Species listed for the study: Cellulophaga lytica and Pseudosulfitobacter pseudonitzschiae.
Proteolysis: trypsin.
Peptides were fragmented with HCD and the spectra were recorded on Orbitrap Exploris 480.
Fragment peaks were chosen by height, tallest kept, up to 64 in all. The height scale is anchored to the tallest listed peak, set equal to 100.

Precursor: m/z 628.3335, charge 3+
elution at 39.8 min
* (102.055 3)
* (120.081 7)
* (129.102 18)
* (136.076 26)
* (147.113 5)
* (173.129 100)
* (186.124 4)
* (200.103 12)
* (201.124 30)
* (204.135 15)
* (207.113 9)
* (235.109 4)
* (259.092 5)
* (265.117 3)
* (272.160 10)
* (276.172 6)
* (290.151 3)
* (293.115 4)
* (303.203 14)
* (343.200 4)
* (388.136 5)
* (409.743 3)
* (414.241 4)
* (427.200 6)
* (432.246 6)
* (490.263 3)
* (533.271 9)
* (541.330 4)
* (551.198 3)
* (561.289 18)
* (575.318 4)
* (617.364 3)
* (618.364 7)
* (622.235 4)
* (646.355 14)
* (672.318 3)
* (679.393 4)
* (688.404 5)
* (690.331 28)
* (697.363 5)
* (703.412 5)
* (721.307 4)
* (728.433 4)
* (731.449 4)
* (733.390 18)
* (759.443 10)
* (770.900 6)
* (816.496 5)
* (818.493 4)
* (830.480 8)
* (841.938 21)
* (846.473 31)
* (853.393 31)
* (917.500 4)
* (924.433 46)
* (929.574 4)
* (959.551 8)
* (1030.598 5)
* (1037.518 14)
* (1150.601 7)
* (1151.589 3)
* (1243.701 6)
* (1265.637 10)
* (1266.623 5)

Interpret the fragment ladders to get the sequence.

At charge 3+, a precursor m/z of 628.3335 gives a neutral mass of 1881.979 Da.

y fragments, read from the C-terminus, starting with one water and one proton (19.018):
y1 147.113: +128.095 = K
y2 204.135: +57.022 = G
y3 303.203: +99.068 = V
y4 432.246: +129.043 = E
y5 561.289: +129.043 = E
y6 690.331: +129.042 = E
y7 853.393: +163.062 = Y
y8 924.433: +71.040 = A
y9 1037.518: +113.085 = L/I
y10 1150.601: +113.083 = L/I
y11 1265.637: +115.036 = D
Beyond the last y ion, up to the whole peptide (MH+): 617.35 = a gap, not read here

Take a proton (1.007) as the start and read the b series from the N-terminus:
b2 201.124: +200.117 = maybe L/I + S, or T + V; order not shown
b3 272.160: +71.036 = A
b4 343.200: +71.040 = A
b5 490.263: +147.063 = F
b6 618.364: +128.101 = K
b7 733.390: +115.026 = D
b8 846.473: +113.083 = L/I
b9 959.551: +113.078 = L/I
b10 1030.598: +71.047 = A

These steps get as far as [gap 200.117]AAFKDLLAYEEEVGK, leaving the gaps open. L = Leu or Ile.

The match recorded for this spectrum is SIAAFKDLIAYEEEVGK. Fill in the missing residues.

SI weighs 200.116, for the gap of 200.117.
Calculated mass 1881.972 Da; observed 1881.979 Da.

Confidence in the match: almost certain
Annotated peaks: 102.055 immonium E, 120.081 immonium F, 129.102 y1-H2O, 136.076 immonium Y, 147.113 y1, 173.129 a2, 186.124 y2-H2O, 201.124 b2, 204.135 y2, 207.113 int(AY-CO), 235.109 int(AY), 259.092 int(EE), 265.117 int(YE-CO), 272.160 b3, 276.172 int(FK), 290.151 int(AAF), 293.115 int(YE), 303.203 y3, 343.200 b4, 388.136 int(EEE), 427.200 y7++, 432.246 y4, 490.263 b5, 551.198 int(YEEE), 561.289 y5, 618.364 b6, 672.318 y6-H2O, 690.331 y6, 697.363 y12++, 733.390 b7, 770.900 y13++, 841.938 y15++, 846.473 b8, 853.393 y7, 924.433 y8, 959.551 b9, 1030.598 b10, 1037.518 y9, 1150.601 y10, 1265.637 y11
Likely co-fragmented peptide: AQIDVIDAQLIETLGKR, 3+, precursor 628.36. Ions: 200.103 b2, 703.412 y6, 816.496 y7, 929.574 y8, 1243.701 y11